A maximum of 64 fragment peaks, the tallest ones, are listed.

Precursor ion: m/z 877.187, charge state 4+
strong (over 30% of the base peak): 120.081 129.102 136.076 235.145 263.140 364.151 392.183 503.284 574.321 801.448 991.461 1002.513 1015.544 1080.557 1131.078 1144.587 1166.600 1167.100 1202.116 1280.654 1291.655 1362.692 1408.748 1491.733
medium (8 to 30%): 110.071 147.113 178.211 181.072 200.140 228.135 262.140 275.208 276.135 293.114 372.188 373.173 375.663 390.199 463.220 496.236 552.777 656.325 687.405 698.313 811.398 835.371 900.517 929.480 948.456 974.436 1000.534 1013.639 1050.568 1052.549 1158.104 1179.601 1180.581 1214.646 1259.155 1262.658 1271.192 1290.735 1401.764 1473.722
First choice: no peptide assigned
Precursor neutral mass: 3504.719 Da

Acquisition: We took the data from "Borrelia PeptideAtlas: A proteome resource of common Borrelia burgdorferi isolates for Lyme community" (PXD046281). Sample from Borreliella burgdorferi. Sample details: run type: fraction series; strain: B31-5A4; extract: total proteome, high pH reversed-phase fractionation; fraction: fraction 11.